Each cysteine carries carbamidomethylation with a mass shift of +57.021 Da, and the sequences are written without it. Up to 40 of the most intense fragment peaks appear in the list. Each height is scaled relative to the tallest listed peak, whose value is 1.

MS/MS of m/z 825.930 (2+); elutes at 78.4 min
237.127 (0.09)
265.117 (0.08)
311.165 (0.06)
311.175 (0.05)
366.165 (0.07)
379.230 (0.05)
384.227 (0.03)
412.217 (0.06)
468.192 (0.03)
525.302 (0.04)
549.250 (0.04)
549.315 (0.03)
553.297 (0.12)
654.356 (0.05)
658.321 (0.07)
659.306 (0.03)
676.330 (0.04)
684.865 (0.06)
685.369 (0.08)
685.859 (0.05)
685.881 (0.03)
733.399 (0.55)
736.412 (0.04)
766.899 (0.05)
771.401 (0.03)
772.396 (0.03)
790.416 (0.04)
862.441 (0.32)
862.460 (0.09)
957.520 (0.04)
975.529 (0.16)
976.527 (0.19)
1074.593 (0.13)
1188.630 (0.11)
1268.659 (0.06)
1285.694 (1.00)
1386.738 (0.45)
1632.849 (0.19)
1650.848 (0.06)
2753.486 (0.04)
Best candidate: TYTPNVIEPSFGLGR
Assignment confidence: 99%
Modified residues: none; Calculated mass: 1649.8413 Da; Explained intensity: 82%; Bonds covered: 8 of 14; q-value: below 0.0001; Residues whose order the peaks leave open: T1-Y2, P9-S10, F11-R15
Ion assignments:
237.127 (0.09) "a2"
265.117 (0.08) "b2"
311.165 (0.06) "?"
311.175 (0.05) "?"
366.165 (0.07) "b3"
379.230 (0.05) "?"
384.227 (0.03) "?"
412.217 (0.06) "int(TPNV)"
468.192 (0.03) "?"
525.302 (0.04) "?"
549.250 (0.04) "?"
549.315 (0.03) "y5"
553.297 (0.12) "int(PNVIE)"
654.356 (0.05) "?"
658.321 (0.07) "b6-H2O"
659.306 (0.03) "b6-NH3"
676.330 (0.04) "b6"
684.865 (0.06) "y13-H2O²⁺"
685.369 (0.08) "y13-H2O²⁺ 13C"
685.859 (0.05) "?"
685.881 (0.03) "?"
733.399 (0.55) "y7"
736.412 (0.04) "?"
766.899 (0.05) "y14-NH3²⁺"
771.401 (0.03) "b7-H2O"
772.396 (0.03) "b7-NH3"
790.416 (0.04) "?"
862.441 (0.32) "y8"
862.460 (0.09) "?"
957.520 (0.04) "y9-H2O"
975.529 (0.16) "y9"
976.527 (0.19) "y9 13C"
1074.593 (0.13) "y10"
1188.630 (0.11) "y11"
1268.659 (0.06) "y12-NH3"
1285.694 (1.00) "y12"
1386.738 (0.45) "y13"
1632.849 (0.19) "?"
1650.848 (0.06) "prec"
2753.486 (0.04) "?"

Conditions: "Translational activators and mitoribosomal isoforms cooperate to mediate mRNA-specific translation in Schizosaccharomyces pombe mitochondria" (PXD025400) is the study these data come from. Sample source (organism): Schizosaccharomyces pombe 927. Sample details: material: mitochondria; extract: anti-cMyc immunoprecipitate. Digest: trypsin. Instrument used: timsTOF Pro.